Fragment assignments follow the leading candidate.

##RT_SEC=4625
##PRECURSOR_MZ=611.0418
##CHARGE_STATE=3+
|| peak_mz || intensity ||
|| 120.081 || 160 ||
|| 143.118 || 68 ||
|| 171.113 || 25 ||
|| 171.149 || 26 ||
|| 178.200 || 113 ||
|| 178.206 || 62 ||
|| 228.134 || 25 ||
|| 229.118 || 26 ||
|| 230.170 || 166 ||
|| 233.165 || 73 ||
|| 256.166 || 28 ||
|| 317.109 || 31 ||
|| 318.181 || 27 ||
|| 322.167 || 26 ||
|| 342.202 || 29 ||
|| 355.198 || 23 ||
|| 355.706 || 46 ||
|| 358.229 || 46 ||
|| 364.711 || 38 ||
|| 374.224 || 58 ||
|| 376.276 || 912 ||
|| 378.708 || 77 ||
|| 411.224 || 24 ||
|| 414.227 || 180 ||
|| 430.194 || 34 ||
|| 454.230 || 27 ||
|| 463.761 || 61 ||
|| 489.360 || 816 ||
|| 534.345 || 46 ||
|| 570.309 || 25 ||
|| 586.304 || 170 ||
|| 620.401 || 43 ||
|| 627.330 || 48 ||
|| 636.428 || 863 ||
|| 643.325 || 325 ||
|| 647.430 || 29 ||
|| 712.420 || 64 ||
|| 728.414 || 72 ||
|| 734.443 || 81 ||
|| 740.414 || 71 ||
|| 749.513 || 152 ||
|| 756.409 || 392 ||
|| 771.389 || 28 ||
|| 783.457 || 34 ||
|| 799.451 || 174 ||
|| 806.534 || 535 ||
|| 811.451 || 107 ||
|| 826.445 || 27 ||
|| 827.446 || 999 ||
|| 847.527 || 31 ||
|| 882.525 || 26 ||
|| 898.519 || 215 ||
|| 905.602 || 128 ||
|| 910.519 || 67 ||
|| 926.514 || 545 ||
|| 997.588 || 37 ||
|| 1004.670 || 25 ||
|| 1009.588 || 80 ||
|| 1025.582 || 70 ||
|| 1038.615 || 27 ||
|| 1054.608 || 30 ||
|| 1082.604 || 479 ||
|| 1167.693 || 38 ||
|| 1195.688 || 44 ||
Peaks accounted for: 376.276: y1 +K[+229.1629], 489.360: y2 +L, 636.428: y3 +F, 749.513: y4 +I, 806.534: y5 +G, 905.602: y6 +V, 1004.670: y7 +V, 358.229: b1 +[+229.1629]-Q, 586.304: b3 +P[+15.9949]D, 643.325: b4 +G, 756.409: b5 +I, 827.446: b6 +A, 926.514: b7 +V, 1025.582: b8 +V, 1082.604: b9 +G, 1195.688: b10 +I, 728.414: a5, 799.451: a6, 898.519: a7, 997.588: a8, 1054.608: a9, 1167.693: a10, 143.118: int GI-CO, 171.113: int GI, 256.166: int VVG, 318.181: int GIF, 120.081: Imm-F, 230.170: tag ion
Interpretation: [+229.1629]-QP[+15.9949]DGIAVVGIFLK[+229.1629] (prob. 0.70) or none of these (prob. 0.30)
Precursor neutral mass: 1830.104 Da

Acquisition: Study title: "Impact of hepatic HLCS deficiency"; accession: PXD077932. Sample organism: Mus musculus. Study of how liver-specific loss of the biotin ligase Hlcs, which removes all biotin-dependent carboxylation, changes the liver proteome. Livers of 24 h fasted Hlcs floxed mice injected with eGFP (control) or iCre virus were pooled in one TMT 10-plex set and fractionated into 24 fractions. Proteins were proteolysed with trypsin. Recorded with HCD fragmentation (instrument: Orbitrap Fusion Lumos).